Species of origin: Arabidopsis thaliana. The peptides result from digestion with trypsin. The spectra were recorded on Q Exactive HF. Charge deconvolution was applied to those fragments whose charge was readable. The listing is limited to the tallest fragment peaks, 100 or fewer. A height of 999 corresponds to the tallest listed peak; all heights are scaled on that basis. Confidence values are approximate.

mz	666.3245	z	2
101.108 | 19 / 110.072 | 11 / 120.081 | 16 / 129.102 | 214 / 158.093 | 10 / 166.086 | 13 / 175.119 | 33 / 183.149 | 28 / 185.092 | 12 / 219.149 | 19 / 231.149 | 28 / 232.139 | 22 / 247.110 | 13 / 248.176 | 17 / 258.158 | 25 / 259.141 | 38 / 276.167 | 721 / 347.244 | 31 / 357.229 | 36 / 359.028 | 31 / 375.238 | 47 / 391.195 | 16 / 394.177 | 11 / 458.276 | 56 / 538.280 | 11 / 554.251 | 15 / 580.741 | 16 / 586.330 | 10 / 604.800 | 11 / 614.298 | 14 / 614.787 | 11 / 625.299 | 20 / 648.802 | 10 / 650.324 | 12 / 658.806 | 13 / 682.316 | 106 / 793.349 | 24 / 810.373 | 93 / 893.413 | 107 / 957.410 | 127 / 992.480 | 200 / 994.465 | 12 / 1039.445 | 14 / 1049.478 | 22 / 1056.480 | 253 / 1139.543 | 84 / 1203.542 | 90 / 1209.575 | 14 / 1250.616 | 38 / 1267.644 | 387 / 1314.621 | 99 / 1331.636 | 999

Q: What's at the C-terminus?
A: R, arginine.

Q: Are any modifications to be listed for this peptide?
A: Yes: oxidation on M4.

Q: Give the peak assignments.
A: y1 (175.119); y3 (391.195); y4 (554.251); y5 (625.299); y6 (682.316); y7 (810.373); y8 (957.410); y10 (1203.542); b2 (276.167); b3 (375.238); b5 (650.324); b9 (1056.480); y1-NH3 (158.093); y7-NH3 (793.349); y8-CH4SO (893.413); y9-CH4SO (992.480); y10-CH4SO (1139.543); b2-H2O (258.158); b2-NH3 (259.141); b3-H2O (357.229); b4-CH4SO (458.276); b5-CH4SO (586.330); b9-NH3 (1039.445); a1 (101.108); a2 (248.176); a3 (347.244); parent (1331.636); int. VM(ox) (247.110); int. FVM(ox) (394.177); imm. F (120.081)

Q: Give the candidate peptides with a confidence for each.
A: KFVM(ox)QGAYDTR [99%]

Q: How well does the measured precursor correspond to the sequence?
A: Error +0.4 ppm vs. calculated m/z 666.3243.

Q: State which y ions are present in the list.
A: y1, y3, y4, y5, y6, y7, y8 and y10.

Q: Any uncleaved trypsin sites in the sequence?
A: 1, namely after K1.

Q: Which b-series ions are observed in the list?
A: b2, b3, b5 and b9.